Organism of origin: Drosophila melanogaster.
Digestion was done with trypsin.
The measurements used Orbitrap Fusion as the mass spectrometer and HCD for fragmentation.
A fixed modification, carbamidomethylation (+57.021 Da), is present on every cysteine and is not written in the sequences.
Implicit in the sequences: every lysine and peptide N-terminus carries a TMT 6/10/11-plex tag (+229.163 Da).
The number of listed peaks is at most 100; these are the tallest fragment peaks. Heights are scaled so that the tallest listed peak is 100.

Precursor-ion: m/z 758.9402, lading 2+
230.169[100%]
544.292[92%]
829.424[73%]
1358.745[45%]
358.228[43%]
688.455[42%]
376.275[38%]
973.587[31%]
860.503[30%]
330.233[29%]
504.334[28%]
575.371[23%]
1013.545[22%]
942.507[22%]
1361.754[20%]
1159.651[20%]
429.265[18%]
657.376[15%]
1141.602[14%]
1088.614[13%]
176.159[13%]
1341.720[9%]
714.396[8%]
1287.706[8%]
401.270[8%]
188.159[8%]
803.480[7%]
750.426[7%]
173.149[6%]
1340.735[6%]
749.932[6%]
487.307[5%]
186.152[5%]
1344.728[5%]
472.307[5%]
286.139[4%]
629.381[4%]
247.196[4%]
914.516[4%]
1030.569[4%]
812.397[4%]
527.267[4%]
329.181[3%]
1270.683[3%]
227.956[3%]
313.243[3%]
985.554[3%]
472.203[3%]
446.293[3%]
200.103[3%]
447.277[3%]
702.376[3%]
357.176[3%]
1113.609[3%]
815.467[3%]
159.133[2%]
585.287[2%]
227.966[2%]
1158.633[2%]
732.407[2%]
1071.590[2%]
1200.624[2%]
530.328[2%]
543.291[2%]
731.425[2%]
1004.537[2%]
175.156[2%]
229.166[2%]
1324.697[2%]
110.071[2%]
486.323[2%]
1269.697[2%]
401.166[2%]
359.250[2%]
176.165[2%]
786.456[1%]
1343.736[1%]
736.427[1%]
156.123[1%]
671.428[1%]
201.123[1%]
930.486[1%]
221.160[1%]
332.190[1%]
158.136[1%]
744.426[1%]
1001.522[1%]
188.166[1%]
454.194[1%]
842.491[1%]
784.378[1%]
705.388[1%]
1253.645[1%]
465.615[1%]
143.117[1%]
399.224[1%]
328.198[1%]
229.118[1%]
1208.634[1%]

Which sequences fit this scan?
QADIGDLAQK, almost certain

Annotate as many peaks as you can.
200.103 AQ internal
201.123 DI-CO internal
229.118 DI internal
230.169 tag ion
286.139 DIG internal
330.233 a_1
357.176 ADIG internal
358.228 b_1
359.250 y_1-NH3
376.275 y_1
399.224 IGDL internal
401.166 DIGD internal
401.270 a_2
429.265 b_2
486.323 y_2-H2O
504.334 y_2
527.267 b_3-NH3
544.292 b_3
575.371 y_3
629.381 a_4
657.376 b_4
671.428 y_4-NH3
688.455 y_4
714.396 b_5
749.932 precursor-H2O^2+
750.426 precursor-NH3^2+
786.456 y_5-NH3
803.480 y_5
812.397 b_6-NH3
829.424 b_6
842.491 y_6-H2O
860.503 y_6
914.516 a_7
942.507 b_7
973.587 y_7
985.554 a_8
1013.545 b_8
1071.590 y_8-NH3
1088.614 y_8
1113.609 a_9
1141.602 b_9
1159.651 y_9

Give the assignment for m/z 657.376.
The peak at m/z 657.376 is the ion b_4, which here means the first 4 residues (QADI), charge 1+.